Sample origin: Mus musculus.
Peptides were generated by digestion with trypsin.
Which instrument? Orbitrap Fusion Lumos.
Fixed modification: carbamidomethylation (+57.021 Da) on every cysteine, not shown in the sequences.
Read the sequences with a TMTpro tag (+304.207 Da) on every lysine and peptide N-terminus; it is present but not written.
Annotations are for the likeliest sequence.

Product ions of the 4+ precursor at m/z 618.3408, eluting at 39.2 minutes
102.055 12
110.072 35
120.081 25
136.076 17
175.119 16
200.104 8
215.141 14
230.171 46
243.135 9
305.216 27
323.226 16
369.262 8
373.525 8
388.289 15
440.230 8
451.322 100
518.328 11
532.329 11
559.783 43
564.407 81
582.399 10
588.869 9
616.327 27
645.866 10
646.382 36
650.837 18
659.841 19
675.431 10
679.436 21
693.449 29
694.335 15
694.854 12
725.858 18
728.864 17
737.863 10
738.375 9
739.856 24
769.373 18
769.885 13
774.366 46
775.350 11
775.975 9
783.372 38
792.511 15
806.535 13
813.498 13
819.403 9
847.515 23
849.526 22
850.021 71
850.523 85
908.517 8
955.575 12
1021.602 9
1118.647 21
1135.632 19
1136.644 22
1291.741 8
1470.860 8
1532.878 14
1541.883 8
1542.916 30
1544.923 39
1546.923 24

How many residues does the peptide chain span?
It contains 15 residues.

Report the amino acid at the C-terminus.
K (lysine).

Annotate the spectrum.
- 451.32: y1 +K
- 564.41: y2 +L
- 693.45: y3 +E
- 806.54: y4 +L
- 559.78: b6^2
- 373.53: b6^3
- 616.33: b7^2 +L
- 659.84: b8^2 +S
- 440.23: b8^3
- 739.86: b9^2 +C
- 783.37: b10^2 +S
- 1135.63: y7-17
- 650.84: b8-18^2
- 774.37: b10-18^2
- 102.06: Imm-E
- 110.07: Imm-H
- 120.08: Imm-F
- 305.22: whole tag
- 1136.64: y7-17 M+1

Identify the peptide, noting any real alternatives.
- HFRDEELSCSVLELK	99%

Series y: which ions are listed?
y1, y2, y3 and y4.

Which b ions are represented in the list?
b6, b7, b8, b9 and b10.